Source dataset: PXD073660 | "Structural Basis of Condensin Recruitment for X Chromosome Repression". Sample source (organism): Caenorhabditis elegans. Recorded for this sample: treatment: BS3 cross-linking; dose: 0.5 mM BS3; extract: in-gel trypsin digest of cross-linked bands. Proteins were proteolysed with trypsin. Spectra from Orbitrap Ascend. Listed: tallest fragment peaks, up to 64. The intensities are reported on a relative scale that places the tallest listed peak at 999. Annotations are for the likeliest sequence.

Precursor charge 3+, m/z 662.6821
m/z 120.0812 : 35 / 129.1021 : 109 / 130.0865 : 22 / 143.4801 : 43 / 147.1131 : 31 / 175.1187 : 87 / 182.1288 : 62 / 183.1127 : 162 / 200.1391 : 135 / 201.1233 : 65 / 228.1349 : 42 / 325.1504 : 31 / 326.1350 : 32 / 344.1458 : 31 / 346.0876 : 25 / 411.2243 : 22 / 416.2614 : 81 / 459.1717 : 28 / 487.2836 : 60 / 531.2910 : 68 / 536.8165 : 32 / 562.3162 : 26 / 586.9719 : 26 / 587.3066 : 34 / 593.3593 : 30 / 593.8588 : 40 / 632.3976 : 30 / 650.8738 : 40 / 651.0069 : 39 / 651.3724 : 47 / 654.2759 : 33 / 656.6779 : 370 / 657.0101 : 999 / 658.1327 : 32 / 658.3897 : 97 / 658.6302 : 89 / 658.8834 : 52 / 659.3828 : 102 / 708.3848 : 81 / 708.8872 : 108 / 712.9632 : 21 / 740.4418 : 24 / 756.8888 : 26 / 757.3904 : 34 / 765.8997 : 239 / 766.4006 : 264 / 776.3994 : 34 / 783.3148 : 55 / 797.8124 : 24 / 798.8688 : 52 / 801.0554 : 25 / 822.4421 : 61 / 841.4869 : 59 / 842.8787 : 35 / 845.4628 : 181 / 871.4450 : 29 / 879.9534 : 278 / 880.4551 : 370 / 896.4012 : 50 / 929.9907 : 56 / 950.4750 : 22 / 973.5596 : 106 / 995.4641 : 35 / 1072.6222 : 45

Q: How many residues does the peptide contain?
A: The peptide is 16 residues long.

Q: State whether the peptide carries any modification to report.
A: No.

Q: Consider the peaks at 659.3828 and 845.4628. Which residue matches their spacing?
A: The step is 186.0800; tryptophan (W) has residue mass 186.0793 and matches it.

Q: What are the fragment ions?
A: 175.1187 is y1, 416.2614 is y3, 531.2910 is y4, 659.3828 is y5, 845.4628 is y6, 973.5596 is y7, 487.2836 is y7++, 1072.6222 is y8, 536.8165 is y8++, 593.3593 is y9++, 650.8738 is y10++, 708.3848 is y11++, 765.8997 is y12++, 822.4421 is y13++, 879.9534 is y14++, 586.9719 is y14+++, 228.1349 is b2, 756.8888 is y12-H2O++, 757.3904 is y12-NH3++, 871.4450 is y14-NH3++, 325.1504 is b3-H2O, 326.1350 is b3-NH3, 783.3148 is b7-H2O, 896.4012 is b8-H2O, 995.4641 is b9-H2O, 200.1391 is a2, 656.6779 is precursor-H2O+++, 657.0101 is precursor-NH3+++, 344.1458 is internal-DLD, 346.0876 is internal-DDD, 459.1717 is internal-DLDD, 587.3066 is y14+++ 13C, 593.8588 is y9++ 13C, 651.3724 is y10++ 13C, 708.8872 is y11++ 13C, 766.4006 is y12++ 13C, 880.4551 is y14++ 13C

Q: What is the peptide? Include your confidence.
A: QVDLDDDIVKWKDIQR (99%)